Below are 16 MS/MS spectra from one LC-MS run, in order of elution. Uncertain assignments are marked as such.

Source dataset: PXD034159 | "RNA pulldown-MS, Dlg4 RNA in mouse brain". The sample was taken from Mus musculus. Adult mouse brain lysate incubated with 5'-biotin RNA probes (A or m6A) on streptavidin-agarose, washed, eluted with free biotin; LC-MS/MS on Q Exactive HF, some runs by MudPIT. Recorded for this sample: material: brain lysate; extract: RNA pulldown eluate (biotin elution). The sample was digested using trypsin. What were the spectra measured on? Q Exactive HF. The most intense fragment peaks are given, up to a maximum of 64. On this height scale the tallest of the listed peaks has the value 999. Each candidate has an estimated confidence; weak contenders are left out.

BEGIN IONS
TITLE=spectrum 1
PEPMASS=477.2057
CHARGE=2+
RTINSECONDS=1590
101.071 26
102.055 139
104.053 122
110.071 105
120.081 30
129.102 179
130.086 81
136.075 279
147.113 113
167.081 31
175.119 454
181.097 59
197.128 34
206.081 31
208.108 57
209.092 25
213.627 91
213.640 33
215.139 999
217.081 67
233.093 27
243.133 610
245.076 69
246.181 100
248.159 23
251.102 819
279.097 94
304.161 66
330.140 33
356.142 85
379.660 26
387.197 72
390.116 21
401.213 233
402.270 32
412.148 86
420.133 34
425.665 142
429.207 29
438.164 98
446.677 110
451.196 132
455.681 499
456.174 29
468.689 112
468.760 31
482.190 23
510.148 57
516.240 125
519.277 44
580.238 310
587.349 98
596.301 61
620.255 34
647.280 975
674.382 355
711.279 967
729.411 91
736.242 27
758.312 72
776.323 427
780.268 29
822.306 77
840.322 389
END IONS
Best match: LEMEM[Oxidation]ER [0.99]
Explained intensity: 57%
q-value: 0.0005
Ions assigned: {"175.12": "y1", "304.16": "y2", "451.20": "y3", "580.24": "y4", "711.28": "y5", "356.14": "y5^2", "840.32": "y6", "243.13": "b2", "387.20": "y3-CH4SO", "516.24": "y4-CH4SO", "647.28": "y5-CH4SO", "776.32": "y6-CH4SO", "822.31": "y6-H2O", "412.15": "y6-NH3^2", "215.14": "a2", "468.69": "p-NH3^2", "102.06": "imm(E)", "104.05": "imm(M)"}

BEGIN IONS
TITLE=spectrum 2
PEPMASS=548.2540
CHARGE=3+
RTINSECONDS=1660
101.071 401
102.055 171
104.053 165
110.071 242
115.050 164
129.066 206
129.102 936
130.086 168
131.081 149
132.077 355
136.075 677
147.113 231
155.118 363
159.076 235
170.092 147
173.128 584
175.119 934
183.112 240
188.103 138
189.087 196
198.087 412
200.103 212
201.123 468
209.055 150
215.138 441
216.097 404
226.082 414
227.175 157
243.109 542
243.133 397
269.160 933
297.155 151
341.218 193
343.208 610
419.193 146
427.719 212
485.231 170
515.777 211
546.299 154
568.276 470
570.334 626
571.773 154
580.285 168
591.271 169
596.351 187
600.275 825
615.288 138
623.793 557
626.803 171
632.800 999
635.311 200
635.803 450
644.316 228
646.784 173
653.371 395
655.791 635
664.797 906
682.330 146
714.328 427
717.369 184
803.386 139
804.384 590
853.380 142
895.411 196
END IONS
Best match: GGTVETEDHM[Oxidation]GGIPAR [0.99]
Explained intensity: 43%
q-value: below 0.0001
Ions assigned: {"175.12": "y1", "343.21": "y3", "570.33": "y6", "717.37": "y7", "427.72": "y8^2", "485.23": "y9^2", "600.28": "y11^2", "664.80": "y12^2", "714.33": "y13^2", "115.05": "b2", "216.10": "b3", "653.37": "y7-CH4SO", "568.28": "y11-CH4SO^2", "591.27": "y11-H2O^2", "632.80": "y12-CH4SO^2", "655.79": "y12-H2O^2", "682.33": "y13-CH4SO^2", "198.09": "b3-H2O", "297.16": "b4-H2O", "188.10": "a3", "102.06": "imm(E)", "104.05": "imm(M)", "110.07": "imm(H)"}

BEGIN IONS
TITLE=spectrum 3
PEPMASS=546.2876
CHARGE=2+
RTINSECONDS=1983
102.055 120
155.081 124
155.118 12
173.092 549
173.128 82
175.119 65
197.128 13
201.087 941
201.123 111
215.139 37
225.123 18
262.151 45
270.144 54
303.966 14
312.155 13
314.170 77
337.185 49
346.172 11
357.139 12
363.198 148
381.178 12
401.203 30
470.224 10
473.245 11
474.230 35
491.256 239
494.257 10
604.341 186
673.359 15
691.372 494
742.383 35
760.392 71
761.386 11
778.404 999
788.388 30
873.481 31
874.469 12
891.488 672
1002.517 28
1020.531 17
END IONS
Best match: AELSSLQTSR [0.99]
Explained intensity: 93%
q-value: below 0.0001
Ions assigned: {"175.12": "y1", "262.15": "y2", "363.20": "y3", "491.26": "y4", "604.34": "y5", "691.37": "y6", "778.40": "y7", "891.49": "y8", "1020.53": "y9", "201.09": "b2", "314.17": "b3", "401.20": "b4", "346.17": "y3-NH3", "473.25": "y4-H2O", "474.23": "y4-NH3", "673.36": "y6-H2O", "337.19": "y6-H2O^2", "760.39": "y7-H2O", "873.48": "y8-H2O", "874.47": "y8-NH3", "1002.52": "y9-H2O", "470.22": "b5-H2O", "173.09": "a2", "173.13": "internal LS-CO", "201.12": "internal LS", "102.06": "imm(E)"}

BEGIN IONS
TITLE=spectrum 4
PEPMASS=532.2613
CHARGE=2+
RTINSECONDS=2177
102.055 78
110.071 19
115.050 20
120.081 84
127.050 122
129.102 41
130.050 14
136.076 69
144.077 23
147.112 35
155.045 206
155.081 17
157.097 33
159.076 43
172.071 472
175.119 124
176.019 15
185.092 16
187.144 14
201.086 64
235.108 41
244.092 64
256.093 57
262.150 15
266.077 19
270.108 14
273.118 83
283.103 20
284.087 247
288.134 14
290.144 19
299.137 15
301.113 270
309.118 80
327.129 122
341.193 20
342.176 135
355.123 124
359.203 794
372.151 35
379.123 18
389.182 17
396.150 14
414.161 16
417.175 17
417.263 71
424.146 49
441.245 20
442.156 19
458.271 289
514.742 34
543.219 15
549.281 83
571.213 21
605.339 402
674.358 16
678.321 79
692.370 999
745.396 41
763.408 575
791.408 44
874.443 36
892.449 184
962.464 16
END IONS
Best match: GNEASFVPSR [0.99]
Explained intensity: 82%
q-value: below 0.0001
Ions assigned: {"175.12": "y1", "262.15": "y2", "359.20": "y3", "458.27": "y4", "605.34": "y5", "692.37": "y6", "763.41": "y7", "892.45": "y8", "172.07": "b2", "301.11": "b3", "372.15": "b4", "341.19": "y3-H2O", "342.18": "y3-NH3", "441.25": "y4-NH3", "674.36": "y6-H2O", "745.40": "y7-H2O", "874.44": "y8-H2O", "155.05": "b2-NH3", "283.10": "b3-H2O", "284.09": "b3-NH3", "355.12": "b4-NH3", "442.16": "b5-NH3", "144.08": "a2", "273.12": "a3", "157.10": "internal PS-CO", "159.08": "internal AS", "185.09": "internal PS", "201.09": "internal EA", "235.11": "internal SF", "244.09": "internal NE", "102.06": "imm(E)", "120.08": "imm(F)"}

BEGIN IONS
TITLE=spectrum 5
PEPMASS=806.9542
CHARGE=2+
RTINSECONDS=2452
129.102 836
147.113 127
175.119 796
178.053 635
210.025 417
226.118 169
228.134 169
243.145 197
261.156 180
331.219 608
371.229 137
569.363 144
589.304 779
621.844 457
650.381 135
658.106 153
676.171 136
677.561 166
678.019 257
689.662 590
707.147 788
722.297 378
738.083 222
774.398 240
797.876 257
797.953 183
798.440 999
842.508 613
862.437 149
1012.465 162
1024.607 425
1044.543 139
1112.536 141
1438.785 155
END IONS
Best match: LKEVVLQVDEERR [0.90]
Explained intensity: 42%
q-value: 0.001
Ions assigned: {"175.12": "y1", "331.22": "y2", "589.30": "y4", "1044.54": "y8", "621.84": "y10^2", "371.23": "b3", "569.36": "b5", "1024.61": "b9", "1438.79": "b12", "797.95": "p-H2O^2", "798.44": "p-NH3^2", "228.13": "internal QV"}

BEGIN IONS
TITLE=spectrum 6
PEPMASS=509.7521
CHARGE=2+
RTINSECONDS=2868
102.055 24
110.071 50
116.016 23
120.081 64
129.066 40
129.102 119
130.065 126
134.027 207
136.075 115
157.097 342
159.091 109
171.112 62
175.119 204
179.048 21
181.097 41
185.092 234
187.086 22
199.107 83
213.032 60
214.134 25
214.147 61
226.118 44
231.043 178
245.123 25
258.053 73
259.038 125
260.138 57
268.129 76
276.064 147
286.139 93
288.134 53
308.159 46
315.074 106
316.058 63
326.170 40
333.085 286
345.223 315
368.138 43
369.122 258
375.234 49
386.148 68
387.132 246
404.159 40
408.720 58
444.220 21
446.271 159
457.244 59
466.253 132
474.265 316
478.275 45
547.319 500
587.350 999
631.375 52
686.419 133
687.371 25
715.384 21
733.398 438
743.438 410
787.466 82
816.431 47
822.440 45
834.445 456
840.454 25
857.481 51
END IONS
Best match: C[Carbamidomethyl]SPSQPSKK [0.60]
Ions assigned: {"587.35": "y5", "129.10": "y1-H2O", "840.45": "y8-H2O"}
Likely co-fragmented peptide: SPTWTALSR (2+), giving y1 175.12, b2 185.09, b3 286.14, y3 375.23, y4 446.27, y5 547.32, y6 733.40, y7 834.45

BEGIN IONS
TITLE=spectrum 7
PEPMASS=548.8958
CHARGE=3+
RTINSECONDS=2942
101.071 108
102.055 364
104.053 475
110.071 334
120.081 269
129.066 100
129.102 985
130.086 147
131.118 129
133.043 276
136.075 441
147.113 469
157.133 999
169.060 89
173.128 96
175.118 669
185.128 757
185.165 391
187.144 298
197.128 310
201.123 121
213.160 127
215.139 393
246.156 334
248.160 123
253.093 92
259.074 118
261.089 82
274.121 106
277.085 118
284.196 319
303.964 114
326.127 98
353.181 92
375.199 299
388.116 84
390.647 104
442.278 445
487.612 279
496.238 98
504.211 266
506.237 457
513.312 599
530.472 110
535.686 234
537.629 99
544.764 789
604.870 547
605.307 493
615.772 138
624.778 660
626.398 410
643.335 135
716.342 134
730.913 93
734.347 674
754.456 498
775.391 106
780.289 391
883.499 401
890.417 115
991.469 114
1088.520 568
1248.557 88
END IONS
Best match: QM[Oxidation]EVM[Oxidation]EMEVMEAR [0.90]; QM[Oxidation]EVMEM[Oxidation]EVMEAR [0.05]
Explained intensity: 25%
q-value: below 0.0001
Ions assigned, assuming the first: {"175.12": "y1", "246.16": "y2", "375.20": "y3", "506.24": "y4", "605.31": "y5", "734.35": "y6", "504.21": "b4", "780.29": "b6", "716.34": "y6-H2O", "259.07": "b2-NH3", "388.12": "b3-NH3", "101.07": "a1", "102.06": "imm(E)", "104.05": "imm(M)"}
Likely co-fragmented peptide: AIVIC[Carbamidomethyl]PTDEDLKDR (3+), giving b2 185.13, b3 284.20, y6 775.39, y7 890.42, y8 991.47, y9 1088.52, y10 1248.56

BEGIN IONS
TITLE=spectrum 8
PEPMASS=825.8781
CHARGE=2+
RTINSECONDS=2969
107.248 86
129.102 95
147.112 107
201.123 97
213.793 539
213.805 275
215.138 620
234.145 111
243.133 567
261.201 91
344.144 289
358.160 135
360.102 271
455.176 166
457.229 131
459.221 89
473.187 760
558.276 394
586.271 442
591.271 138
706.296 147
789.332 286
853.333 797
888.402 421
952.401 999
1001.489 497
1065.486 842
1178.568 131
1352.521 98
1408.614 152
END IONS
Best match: LEDDILVM[Oxidation]DDQNSK [0.99]
Explained intensity: 88%
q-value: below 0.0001
Ions assigned: {"147.11": "y1", "234.15": "y2", "591.27": "y5", "706.30": "y6", "853.33": "y7", "952.40": "y8", "1065.49": "y9", "1178.57": "y10", "1408.61": "y12", "243.13": "b2", "358.16": "b3", "473.19": "b4", "586.27": "b5", "129.10": "y1-H2O", "459.22": "y4-NH3", "789.33": "y7-CH4SO", "888.40": "y8-CH4SO", "1001.49": "y9-CH4SO", "455.18": "b4-H2O", "215.14": "a2", "558.28": "a5", "344.14": "internal DDI", "360.10": "internal EDD", "457.23": "internal DDIL"}

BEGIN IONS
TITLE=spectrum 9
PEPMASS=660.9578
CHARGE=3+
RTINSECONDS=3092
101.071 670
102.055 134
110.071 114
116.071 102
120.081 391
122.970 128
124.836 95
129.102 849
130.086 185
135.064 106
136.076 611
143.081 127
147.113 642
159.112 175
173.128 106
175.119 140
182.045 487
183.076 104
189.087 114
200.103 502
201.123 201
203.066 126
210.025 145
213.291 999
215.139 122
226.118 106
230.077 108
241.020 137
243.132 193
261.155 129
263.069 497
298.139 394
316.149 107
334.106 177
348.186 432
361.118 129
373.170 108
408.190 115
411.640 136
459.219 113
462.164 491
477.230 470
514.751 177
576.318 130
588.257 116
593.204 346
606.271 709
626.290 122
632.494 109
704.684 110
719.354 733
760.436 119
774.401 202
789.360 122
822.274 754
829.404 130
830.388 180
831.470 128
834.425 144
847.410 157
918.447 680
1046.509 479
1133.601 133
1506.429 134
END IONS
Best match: DM[Oxidation]AQMNDLQAQIEESNK [0.99]
Explained intensity: 60%
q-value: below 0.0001
Ions assigned: {"147.11": "y1", "261.16": "y2", "348.19": "y3", "477.23": "y4", "606.27": "y5", "719.35": "y6", "847.41": "y7", "918.45": "y8", "1046.51": "y9", "263.07": "b2", "334.11": "b3", "462.16": "b4", "593.20": "b5", "822.27": "b7", "129.10": "y1-H2O", "130.09": "y1-NH3", "459.22": "y4-H2O", "588.26": "y5-H2O", "829.40": "y7-H2O", "830.39": "y7-NH3", "514.75": "y9-H2O^2", "200.10": "internal AQ", "215.14": "internal IE-CO", "230.08": "internal ND", "243.13": "internal IE", "361.12": "internal MND", "101.07": "imm(Q)", "102.06": "imm(E)"}

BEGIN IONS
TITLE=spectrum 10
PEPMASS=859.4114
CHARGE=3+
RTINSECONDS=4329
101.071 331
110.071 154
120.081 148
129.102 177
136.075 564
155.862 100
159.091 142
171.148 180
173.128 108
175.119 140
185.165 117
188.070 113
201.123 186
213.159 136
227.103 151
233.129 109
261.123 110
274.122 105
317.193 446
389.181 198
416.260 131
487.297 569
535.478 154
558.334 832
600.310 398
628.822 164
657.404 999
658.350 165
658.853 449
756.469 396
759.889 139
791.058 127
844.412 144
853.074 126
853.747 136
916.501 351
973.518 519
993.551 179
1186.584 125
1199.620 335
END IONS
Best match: GAASSTDSLDTLSNGPEGC[Carbamidomethyl]VVAAVAAR [0.90]
Explained intensity: 60%
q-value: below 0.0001
Ions assigned: {"175.12": "y1", "317.19": "y3", "416.26": "y4", "487.30": "y5", "558.33": "y6", "657.40": "y7", "756.47": "y8", "916.50": "y9", "973.52": "y10", "1199.62": "y12", "600.31": "y12^2", "628.82": "y13^2", "101.07": "a2", "173.13": "internal SL-CO", "201.12": "internal SL", "227.10": "internal PE"}

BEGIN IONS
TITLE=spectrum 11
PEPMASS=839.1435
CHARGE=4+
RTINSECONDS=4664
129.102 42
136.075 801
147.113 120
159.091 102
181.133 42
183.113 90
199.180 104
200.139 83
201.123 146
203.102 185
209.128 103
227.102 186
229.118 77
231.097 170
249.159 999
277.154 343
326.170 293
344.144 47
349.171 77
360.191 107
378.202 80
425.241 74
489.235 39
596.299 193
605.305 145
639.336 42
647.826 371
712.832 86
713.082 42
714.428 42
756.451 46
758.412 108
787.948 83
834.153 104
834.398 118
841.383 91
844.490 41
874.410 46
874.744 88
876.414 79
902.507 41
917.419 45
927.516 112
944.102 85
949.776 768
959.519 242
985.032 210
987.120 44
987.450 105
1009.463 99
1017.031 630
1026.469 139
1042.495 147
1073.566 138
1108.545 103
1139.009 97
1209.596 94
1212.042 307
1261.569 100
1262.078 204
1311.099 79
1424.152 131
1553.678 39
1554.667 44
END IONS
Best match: YITEPEVVFEEHEVNEDIRPMTAFESDK [0.90]
Explained intensity: 61%
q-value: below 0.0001
Ions assigned: {"147.11": "y1", "349.17": "y3", "647.83": "y11^2", "876.41": "y15^2", "1009.46": "y17^2", "1212.04": "y20^2", "1261.57": "y21^2", "841.38": "y21^3", "1311.10": "y22^2", "874.41": "y22^3", "917.42": "y23^3", "1424.15": "y24^2", "949.78": "y24^3", "1026.47": "y26^3", "277.15": "b2", "378.20": "b3", "129.10": "y1-H2O", "231.10": "y4-NH3^2", "360.19": "b3-H2O", "489.24": "b4-H2O", "249.16": "a2", "201.12": "internal EV-CO", "227.10": "internal EP", "229.12": "internal EV", "326.17": "internal PEV", "425.24": "internal PEVV", "136.08": "imm(Y)", "874.74": "y22^3 iso1", "1262.08": "y21^2 iso1"}

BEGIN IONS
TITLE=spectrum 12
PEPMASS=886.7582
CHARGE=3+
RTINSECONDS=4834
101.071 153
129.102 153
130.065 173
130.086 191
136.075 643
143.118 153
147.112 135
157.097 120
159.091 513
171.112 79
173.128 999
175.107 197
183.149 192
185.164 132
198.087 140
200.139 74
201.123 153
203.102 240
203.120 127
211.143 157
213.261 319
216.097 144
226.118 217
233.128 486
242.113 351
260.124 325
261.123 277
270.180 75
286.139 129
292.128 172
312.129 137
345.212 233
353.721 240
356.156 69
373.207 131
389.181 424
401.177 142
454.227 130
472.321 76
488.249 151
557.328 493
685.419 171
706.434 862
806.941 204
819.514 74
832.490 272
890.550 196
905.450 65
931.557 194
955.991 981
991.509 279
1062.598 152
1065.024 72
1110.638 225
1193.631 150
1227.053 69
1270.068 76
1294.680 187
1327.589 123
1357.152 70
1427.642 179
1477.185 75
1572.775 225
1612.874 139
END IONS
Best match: GGTNAEM[Oxidation]APQIDYTMMVFKPIAEK [0.99]
Explained intensity: 36%
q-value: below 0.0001
Ions assigned: {"147.11": "y1", "557.33": "y5", "685.42": "y6", "832.49": "y7", "931.56": "y8", "1062.60": "y9", "1193.63": "y10", "1294.68": "y11", "1572.78": "y13", "955.99": "y16^2", "991.51": "y17^2", "1065.02": "y18^2", "216.10": "b3", "401.18": "b5", "129.10": "y1-H2O", "130.09": "y1-NH3", "198.09": "b3-H2O", "312.13": "b4-H2O", "454.23": "internal PQID", "101.07": "imm(Q)", "136.08": "imm(Y)"}

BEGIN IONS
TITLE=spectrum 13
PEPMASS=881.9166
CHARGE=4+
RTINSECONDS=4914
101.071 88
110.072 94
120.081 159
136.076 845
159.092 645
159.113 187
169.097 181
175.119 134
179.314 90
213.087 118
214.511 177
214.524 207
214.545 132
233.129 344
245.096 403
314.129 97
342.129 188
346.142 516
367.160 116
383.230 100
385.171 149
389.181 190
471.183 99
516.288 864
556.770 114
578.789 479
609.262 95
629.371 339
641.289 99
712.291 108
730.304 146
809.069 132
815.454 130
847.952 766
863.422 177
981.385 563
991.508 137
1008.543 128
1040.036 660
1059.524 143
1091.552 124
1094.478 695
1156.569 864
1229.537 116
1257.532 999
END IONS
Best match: RSDSYQEDIYPM[Oxidation]TPGTEPALTPDEWLGGINR [0.90]
Explained intensity: 67%
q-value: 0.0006
Ions assigned: {"175.12": "y1", "516.29": "y5", "629.37": "y6", "815.45": "y7", "1059.52": "y9", "1156.57": "y10", "578.79": "y10^2", "609.26": "b5", "981.39": "b8", "1094.48": "b9", "1257.53": "b10", "1229.54": "a10", "169.10": "internal PA", "213.09": "internal PD", "245.10": "internal PM[Oxidation]", "342.13": "internal PDE", "346.14": "internal PM[Oxidation]T", "383.23": "internal PALT", "385.17": "internal PGTE", "641.29": "internal PDEWL", "101.07": "imm(Q)", "136.08": "imm(Y)", "159.09": "imm(W)"}

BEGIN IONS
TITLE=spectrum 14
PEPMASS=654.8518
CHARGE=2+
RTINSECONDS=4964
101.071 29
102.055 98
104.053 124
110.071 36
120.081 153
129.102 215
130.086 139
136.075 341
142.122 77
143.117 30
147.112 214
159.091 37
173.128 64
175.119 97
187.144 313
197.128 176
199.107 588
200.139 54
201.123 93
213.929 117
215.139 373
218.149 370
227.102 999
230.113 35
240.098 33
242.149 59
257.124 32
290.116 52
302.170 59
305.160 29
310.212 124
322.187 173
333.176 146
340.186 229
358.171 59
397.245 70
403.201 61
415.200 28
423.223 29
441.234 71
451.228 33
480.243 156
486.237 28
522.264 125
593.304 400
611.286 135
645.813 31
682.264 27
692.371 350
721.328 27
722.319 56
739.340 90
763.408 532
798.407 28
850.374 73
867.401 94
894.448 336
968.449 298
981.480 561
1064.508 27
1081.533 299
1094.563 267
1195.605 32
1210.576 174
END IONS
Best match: LTLSMAVAAEFR [0.99]
Explained intensity: 47%
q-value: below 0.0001
Ions assigned: {"175.12": "y1", "322.19": "y2", "451.23": "y3", "522.26": "y4", "593.30": "y5", "692.37": "y6", "763.41": "y7", "894.45": "y8", "981.48": "y9", "1094.56": "y10", "1195.61": "y11", "215.14": "b2", "305.16": "y2-NH3", "197.13": "b2-H2O", "310.21": "b3-H2O", "397.25": "b4-H2O", "187.14": "a2", "173.13": "internal LS-CO", "201.12": "internal LS", "242.15": "internal AVA", "290.12": "internal SMA", "302.17": "internal TLS", "403.20": "internal LSMA", "102.06": "imm(E)", "104.05": "imm(M)", "120.08": "imm(F)"}

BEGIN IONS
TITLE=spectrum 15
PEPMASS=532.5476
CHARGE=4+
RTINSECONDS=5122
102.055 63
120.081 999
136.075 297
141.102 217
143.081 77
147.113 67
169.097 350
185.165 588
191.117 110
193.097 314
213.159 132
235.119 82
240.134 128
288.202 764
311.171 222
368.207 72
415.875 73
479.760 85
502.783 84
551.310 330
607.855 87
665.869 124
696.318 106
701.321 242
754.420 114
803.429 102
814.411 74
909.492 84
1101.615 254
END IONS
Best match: VLPAAAFQDLPHLTHLDLR [0.90]
Explained intensity: 72%
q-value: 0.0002
Ions assigned: {"288.20": "y2", "754.42": "y6", "502.78": "y8^2", "1101.62": "y9", "551.31": "y9^2", "607.86": "y10^2", "909.49": "y16^2", "213.16": "b2", "185.17": "a2", "141.10": "internal PA-CO", "143.08": "internal AA", "169.10": "internal PA", "235.12": "internal PH", "240.13": "internal PAA", "311.17": "internal PAAA", "120.08": "imm(F)"}

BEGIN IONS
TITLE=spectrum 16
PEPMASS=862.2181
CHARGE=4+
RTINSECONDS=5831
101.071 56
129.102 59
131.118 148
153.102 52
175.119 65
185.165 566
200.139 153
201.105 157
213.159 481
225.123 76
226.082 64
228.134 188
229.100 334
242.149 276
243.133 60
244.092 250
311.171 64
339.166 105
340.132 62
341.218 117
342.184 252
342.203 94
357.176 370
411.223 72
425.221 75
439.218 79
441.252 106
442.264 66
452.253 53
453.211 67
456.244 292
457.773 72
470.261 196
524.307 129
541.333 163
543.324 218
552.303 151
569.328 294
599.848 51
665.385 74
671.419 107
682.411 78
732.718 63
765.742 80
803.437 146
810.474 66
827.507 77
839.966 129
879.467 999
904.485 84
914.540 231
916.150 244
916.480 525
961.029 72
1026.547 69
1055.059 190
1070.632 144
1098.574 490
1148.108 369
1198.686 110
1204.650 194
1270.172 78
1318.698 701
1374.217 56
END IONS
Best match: VLENILQPMIVSGMLEHETIQGVSGVKPTGLR [0.99]
Explained intensity: 86%
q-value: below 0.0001
Ions assigned: {"175.12": "y1", "543.32": "y5", "671.42": "y6", "827.51": "y8", "914.54": "y9", "457.77": "y9^2", "1070.63": "y11", "1198.69": "y12", "599.85": "y12^2", "839.97": "y16^2", "904.49": "y17^2", "961.03": "y18^2", "1026.55": "y19^2", "1055.06": "y20^2", "1098.57": "y21^2", "732.72": "y21^3", "1148.11": "y22^2", "765.74": "y22^3", "1204.65": "y23^2", "803.44": "y23^3", "1270.17": "y24^2", "1318.70": "y25^2", "879.47": "y25^3", "213.16": "b2", "342.20": "b3", "456.24": "b4", "569.33": "b5", "682.41": "b6", "810.47": "b7", "1374.22": "y26-NH3^2", "439.22": "b4-NH3", "552.30": "b5-NH3", "665.39": "b6-NH3", "185.17": "a2", "541.33": "a5", "200.14": "internal NI-CO", "201.11": "internal PM-CO", "225.12": "internal LE-H2O", "226.08": "internal EN-H2O", "228.13": "internal NI", "229.10": "internal PM", "242.15": "internal LQ", "243.13": "internal LE", "244.09": "internal EN", "339.17": "internal LEN-H2O", "341.22": "internal NIL", "342.18": "internal PMI", "357.18": "internal LEN", "441.25": "internal PMIV", "470.26": "internal LENI", "101.07": "imm(Q)"}